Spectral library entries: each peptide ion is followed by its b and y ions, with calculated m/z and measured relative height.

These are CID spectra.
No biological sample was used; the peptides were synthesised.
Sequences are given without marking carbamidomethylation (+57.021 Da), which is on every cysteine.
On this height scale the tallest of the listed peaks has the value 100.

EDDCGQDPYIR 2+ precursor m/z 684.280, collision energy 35
245.077	1	b2
288.203	6	y2
332.177	1	y5²⁺
360.104	2	b3
396.206	1	y6²⁺
451.266	5	y3
504.732	8	y8²⁺
520.134	3	b4
548.319	100	y4
562.245	7	y9²⁺
577.156	4	b5
619.759	1	y10²⁺
663.346	64	y5
705.214	9	b6
791.405	12	y6
820.241	25	b7
848.426	33	y7
917.294	1	b8
1008.457	6	y8
1080.357	2	b9
1123.484	5	y9
1193.442	9	b10
1238.511	1	y10

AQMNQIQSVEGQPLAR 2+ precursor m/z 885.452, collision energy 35
331.143	1	b3
359.240	1	y3
445.186	2	b4
456.293	100	y4
542.791	1	y10²⁺
573.245	7	b5
584.352	6	y5
599.333	1	y11²⁺
641.373	52	y6
663.362	1	y12²⁺
686.329	14	b6
720.384	4	y13²⁺
770.416	62	y7
785.904	9	y14²⁺
814.388	16	b7
849.933	2	y15²⁺
869.484	14	y8
901.420	4	b8
956.516	48	y9
1000.488	21	b9
1084.575	47	y10
1129.531	21	b10
1186.552	5	b11
1197.659	19	y11
1314.611	58	b12
1325.717	6	y12
1411.663	1	b13
1439.760	6	y13
1524.748	7	b14
1570.801	2	y14
1595.785	7	b15

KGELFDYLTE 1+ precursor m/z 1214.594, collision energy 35
362.192	1	y3
428.250	3	b4
525.255	1	y4
575.319	17	b5
640.282	2	y5
690.346	52	b6
787.351	1	y6
853.409	37	b7
900.435	2	y7
966.493	100	b8
1029.478	1	y8
1067.541	59	b9
1086.499	5	y9

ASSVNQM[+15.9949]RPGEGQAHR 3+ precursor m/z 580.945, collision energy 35
175.119	1	y1
192.111	1	y3²⁺
246.108	1	b3
256.140	1	y4²⁺
284.651	1	y5²⁺
312.178	1	y2
345.177	1	b4
349.172	1	y6²⁺
383.215	2	y3
426.210	5	y8²⁺
445.711	4	b8²⁺
459.220	3	b5
494.237	2	b9²⁺
504.260	22	y9²⁺
511.274	3	y4
522.748	53	b10²⁺
568.295	7	y5
577.778	1	y10²⁺
587.269	1	b11²⁺
587.278	1	b6
641.807	23	y11²⁺
679.810	2	b13²⁺
697.338	1	y6
698.829	100	y12²⁺
715.328	2	b14²⁺
734.314	2	b7
748.363	22	y13²⁺
754.359	2	y7
783.858	6	b15²⁺
791.879	42	y14²⁺
835.395	3	y15²⁺
851.412	11	y8
890.415	2	b8
1173.532	1	b11
1230.553	1	b12

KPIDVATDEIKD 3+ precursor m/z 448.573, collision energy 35
134.045	6	y1
170.123	1	b3²⁺
188.116	1	y3²⁺
226.155	2	b2
262.140	9	y2
277.171	2	b5²⁺
310.150	9	y5²⁺
312.689	19	b6²⁺
339.239	2	b3
360.674	40	y6²⁺
363.213	42	b7²⁺
375.224	19	y3
396.193	9	y7²⁺
420.727	15	b8²⁺
454.266	15	b4
485.248	17	b9²⁺
503.240	1	y9²⁺
504.266	12	y4
541.790	9	b10²⁺
553.334	29	b5
559.782	5	y10²⁺
605.838	100	b11²⁺
619.293	20	y5
624.372	24	b6
720.341	18	y6
725.419	6	b7
791.378	1	y7
840.446	1	b8
969.489	1	b9
1082.573	5	b10

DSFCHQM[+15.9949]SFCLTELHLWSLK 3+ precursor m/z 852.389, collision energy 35
260.197	7	y2
267.158	1	y4²⁺
324.116	4	b5²⁺
347.229	21	y3
350.135	5	b3
388.145	4	b6²⁺
392.229	20	y6²⁺
448.771	14	y7²⁺
505.179	11	b8²⁺
510.165	24	b4
513.293	20	y8²⁺
533.308	49	y4
563.816	30	y9²⁺
620.358	30	y10²⁺
646.392	59	y5
647.224	31	b5
658.728	26	b10²⁺
700.374	29	y11²⁺
715.270	36	b11²⁺
765.794	46	b12²⁺
773.908	34	y12²⁺
775.283	37	b6
783.451	100	y6
817.424	47	y13²⁺
830.315	83	b13²⁺
886.857	13	b14²⁺
896.535	50	y7
922.318	37	b7
954.971	19	y15²⁺
955.387	89	b15²⁺
1009.350	25	b8
1011.929	67	b16²⁺
1023.500	56	y16²⁺
1025.578	72	y8
1103.516	25	y17²⁺
1104.969	57	b17²⁺
1126.625	91	y9
1148.485	38	b18²⁺
1156.419	19	b9
1205.027	40	b19²⁺
1220.566	11	y19²⁺
1239.710	20	y10
1316.449	19	b10
1399.740	16	y11
1429.533	28	b11
1530.581	16	b12
1659.624	2	b13
1772.708	4	b14

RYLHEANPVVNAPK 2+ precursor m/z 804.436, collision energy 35
244.166	20	y2
315.203	15	y3
320.172	3	b2
419.743	5	y8²⁺
429.246	27	y4
433.256	7	b3
442.722	24	b7²⁺
491.249	32	b8²⁺
528.314	23	y5
540.783	38	b9²⁺
570.315	19	b4
588.312	3	y11²⁺
590.317	28	b10²⁺
627.382	3	y6
644.854	1	y12²⁺
647.339	48	b11²⁺
682.857	79	b12²⁺
699.357	33	b5
724.435	42	y7
726.386	2	y13²⁺
731.383	9	b13²⁺
770.394	20	b6
838.478	9	y8
884.437	88	b7
909.515	22	y9
981.490	4	b8
1038.558	6	y10
1080.558	48	b9
1175.617	5	y11
1179.627	64	b10
1288.701	3	y12
1293.670	32	b11
1364.707	100	b12
1451.764	3	y13
1461.760	1	b13